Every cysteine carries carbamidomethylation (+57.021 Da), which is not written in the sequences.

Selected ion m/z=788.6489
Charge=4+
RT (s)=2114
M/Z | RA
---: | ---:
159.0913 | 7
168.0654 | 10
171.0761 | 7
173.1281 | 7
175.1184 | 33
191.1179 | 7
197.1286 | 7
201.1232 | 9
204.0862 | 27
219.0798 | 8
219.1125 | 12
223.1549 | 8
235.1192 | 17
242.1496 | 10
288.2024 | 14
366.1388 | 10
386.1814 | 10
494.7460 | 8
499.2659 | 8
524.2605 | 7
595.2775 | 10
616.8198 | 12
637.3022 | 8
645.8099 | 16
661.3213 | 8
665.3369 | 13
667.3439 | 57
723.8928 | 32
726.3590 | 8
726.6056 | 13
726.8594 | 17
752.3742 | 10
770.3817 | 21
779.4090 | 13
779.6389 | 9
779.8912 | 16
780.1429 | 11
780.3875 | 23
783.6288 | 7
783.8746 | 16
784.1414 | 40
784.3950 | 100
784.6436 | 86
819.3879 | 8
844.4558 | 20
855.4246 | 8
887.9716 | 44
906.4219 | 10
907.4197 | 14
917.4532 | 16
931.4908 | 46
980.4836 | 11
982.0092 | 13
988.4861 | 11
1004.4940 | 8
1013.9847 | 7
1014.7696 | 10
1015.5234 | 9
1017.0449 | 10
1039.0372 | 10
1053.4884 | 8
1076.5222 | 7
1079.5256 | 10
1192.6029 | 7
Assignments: 175.1184 = y1, 616.8198 = y11^2+, 667.3439 = y12^2+, 723.8928 = y13^2+, 844.4558 = y15^2+, 887.9716 = y16^2+, 931.4908 = y17^2+, 982.0092 = y18^2+, 1039.0372 = y19^2+, 219.1125 = b2, 770.3817 = b7, 917.4532 = b8, 988.4861 = b9, 494.7460 = b9^2+, 595.2775 = b11^2+, 645.8099 = b12^2+, 779.4090 = y14-17^2+, 752.3742 = b7-18, 637.3022 = b12-17^2+, 191.1179 = a2, 784.1414 = precursor-18^4+, 784.3950 = precursor-17^4+, 173.1281 = int. SL-28, 201.1232 = int. SL, 242.1496 = int. LQ, 499.2659 = int. HTIF, 784.6436 = precursor-17^4+ isotope
Best hit: FAAEHTIFASNTSSLQITSIANATTRQDR [90%]
Molecular formula: C134H215N41O47 | Share of listed intensity explained: 62% | Bonds covered: 13 of 28 | Residues the ladder does not order: F1-A2, A3-I7, L15-Q16, S19-D28

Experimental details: Proteins were cut into peptides with trypsin. Ion dissociation was performed by HCD.